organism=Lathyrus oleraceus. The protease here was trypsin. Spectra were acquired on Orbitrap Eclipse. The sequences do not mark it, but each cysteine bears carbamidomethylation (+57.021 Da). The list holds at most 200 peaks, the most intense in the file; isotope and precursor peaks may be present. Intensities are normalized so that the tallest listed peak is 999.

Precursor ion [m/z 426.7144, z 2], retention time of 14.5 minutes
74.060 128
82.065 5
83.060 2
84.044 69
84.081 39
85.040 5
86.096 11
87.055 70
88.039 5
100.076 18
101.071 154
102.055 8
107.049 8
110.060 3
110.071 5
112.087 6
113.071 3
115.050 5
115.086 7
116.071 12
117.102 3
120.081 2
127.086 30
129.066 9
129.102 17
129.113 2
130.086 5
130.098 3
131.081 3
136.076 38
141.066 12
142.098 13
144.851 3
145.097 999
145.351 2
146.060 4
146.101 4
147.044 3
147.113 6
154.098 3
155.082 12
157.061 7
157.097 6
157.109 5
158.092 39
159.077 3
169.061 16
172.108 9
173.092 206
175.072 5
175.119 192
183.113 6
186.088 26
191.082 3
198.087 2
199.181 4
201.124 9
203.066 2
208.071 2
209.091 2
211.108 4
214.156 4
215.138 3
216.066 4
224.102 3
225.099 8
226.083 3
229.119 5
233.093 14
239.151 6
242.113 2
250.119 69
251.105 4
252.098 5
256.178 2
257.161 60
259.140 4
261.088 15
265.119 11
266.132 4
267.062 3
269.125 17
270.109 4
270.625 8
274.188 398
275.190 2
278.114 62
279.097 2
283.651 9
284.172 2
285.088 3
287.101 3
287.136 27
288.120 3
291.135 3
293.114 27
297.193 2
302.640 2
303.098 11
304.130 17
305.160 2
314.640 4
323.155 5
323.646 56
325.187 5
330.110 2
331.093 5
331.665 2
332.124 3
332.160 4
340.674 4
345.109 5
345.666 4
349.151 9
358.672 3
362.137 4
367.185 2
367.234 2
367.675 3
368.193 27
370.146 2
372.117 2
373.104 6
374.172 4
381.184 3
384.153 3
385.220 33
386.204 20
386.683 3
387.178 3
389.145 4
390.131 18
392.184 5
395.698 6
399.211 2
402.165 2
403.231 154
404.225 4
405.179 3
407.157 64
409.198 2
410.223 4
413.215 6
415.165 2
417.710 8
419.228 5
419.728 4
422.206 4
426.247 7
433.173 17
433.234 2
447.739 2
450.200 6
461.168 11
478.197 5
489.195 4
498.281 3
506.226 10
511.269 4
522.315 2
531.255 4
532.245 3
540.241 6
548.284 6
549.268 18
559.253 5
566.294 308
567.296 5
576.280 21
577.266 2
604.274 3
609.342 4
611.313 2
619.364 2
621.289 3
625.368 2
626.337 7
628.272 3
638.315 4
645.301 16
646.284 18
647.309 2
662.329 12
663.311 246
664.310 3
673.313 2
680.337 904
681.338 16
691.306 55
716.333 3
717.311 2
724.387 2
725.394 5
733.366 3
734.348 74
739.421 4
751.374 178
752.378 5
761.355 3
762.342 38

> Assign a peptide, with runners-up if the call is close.
TANYEVR
Probability correct: 99%

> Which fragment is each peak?
74.060 a1, 84.044 immonium E-H2O, 87.055 immonium N, 102.055 immonium E, 112.087 immonium R-NH3, 129.113 immonium R, 136.076 immonium Y, 145.097 a2, 146.101 a2 M+1, 155.082 b2-H2O, 157.109 y1-H2O, 158.092 y1-NH3, 173.092 b2, 175.119 y1, 186.088 int. AN, 201.124 int. EV-CO, 211.108 int. EV-H2O, 229.119 int. EV, 250.119 int. NY-CO, 256.178 y2-H2O, 257.161 y2-NH3, 259.140 a3, 265.119 int. YE-CO, 269.125 b3-H2O, 270.109 b3-NH3, 274.188 y2, 275.190 y2 M+1, 278.114 int. NY, 283.651 y4++, 287.136 b3, 293.114 int. YE, 331.665 y5-H2O++, 332.160 y5-NH3++, 340.674 y5++, 349.151 int. ANY, 367.185 y6-H2O++, 367.675 y6-NH3++, 374.172 int. YEV-H2O, 385.220 y3-H2O, 386.204 y3-NH3, 389.145 int. NYE-H2O, 392.184 int. YEV, 403.231 y3, 407.157 int. NYE, 417.710 prec-H2O++, 422.206 a4, 433.173 b4-NH3, 450.200 b4, 478.197 int. ANYE, 506.226 int. NYEV, 548.284 y4-H2O, 549.268 y4-NH3, 566.294 y4, 567.296 y4 M+1, 662.329 y5-H2O, 663.311 y5-NH3, 664.310 y5-NH3 M+1, 680.337 y5, 681.338 y5 M+1, 733.366 y6-H2O, 734.348 y6-NH3, 751.374 y6, 752.378 y6 M+1
Another precursor seems to contribute: ILQVHSR (2+, m/z 426.76): 399.211 y3, 498.281 y4, 626.337 y5, 739.421 y6